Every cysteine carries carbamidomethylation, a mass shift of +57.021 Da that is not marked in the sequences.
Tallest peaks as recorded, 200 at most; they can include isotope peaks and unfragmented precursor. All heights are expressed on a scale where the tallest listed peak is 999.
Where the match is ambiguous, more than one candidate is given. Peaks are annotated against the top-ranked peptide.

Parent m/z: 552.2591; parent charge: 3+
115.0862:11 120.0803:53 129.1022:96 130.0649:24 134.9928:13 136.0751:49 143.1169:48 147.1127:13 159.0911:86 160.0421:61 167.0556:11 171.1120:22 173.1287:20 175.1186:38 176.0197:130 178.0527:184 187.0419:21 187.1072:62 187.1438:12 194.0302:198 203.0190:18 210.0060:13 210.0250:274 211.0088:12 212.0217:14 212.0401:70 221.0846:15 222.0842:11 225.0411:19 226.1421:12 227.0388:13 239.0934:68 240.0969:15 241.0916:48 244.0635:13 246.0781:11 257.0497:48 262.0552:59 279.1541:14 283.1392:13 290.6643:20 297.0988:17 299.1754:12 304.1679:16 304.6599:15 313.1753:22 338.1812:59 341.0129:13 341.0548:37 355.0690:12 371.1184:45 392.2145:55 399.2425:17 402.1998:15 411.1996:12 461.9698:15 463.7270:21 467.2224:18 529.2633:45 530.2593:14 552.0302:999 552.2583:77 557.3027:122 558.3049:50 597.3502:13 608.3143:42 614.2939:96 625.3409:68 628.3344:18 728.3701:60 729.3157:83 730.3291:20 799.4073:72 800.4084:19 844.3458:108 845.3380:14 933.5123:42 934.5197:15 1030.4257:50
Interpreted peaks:
* 120.0803 = immonium F
* 136.0751 = immonium Y
* 159.0911 = immonium W
* 175.1186 = y(1)
* 304.1679 = b(5)-H2O^2+
* 304.6599 = b(5)-NH3^2+
* 313.1753 = b(5)^2+
* 338.1812 = y(2)
* 399.2425 = b(3)
* 463.7270 = b(7)^2+
* 467.2224 = y(3)
* 552.2583 = p^3+
* 597.3502 = a(5)
* 608.3143 = b(5)-NH3
* 614.2939 = y(4)
* 625.3409 = b(5)
* 729.3157 = y(5)
* 844.3458 = y(6)
* 1030.4257 = y(7)
First choice: KRNPEWN[+0.9840]DFEYR
Estimated confidence: 99%
Modified residues: deamidation on N7 | Molecular formula: C74H103N21O23 | Precursor mass error: +1.1 ppm | Matched intensity: 21% | Cleavages seen: 8 of 11 | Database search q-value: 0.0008 | Species: Arabidopsis thaliana | Residues whose order the peaks leave open: K1-N3, P4-E5

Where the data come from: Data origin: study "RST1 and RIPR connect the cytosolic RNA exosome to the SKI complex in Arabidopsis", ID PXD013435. Sample from Arabidopsis thaliana. Flower buds lysed in Tris/NaCl/Triton buffer; anti-GFP (or anti-HA control) magnetic microbead IP on MACS columns; on-bead elution, trypsin digestion; nanoLC-MS/MS on EASY-nLC 1000 with Q Exactive Plus. Recorded for this sample: strain: Col-0; material: flower buds. Enzyme used for proteolysis: trypsin.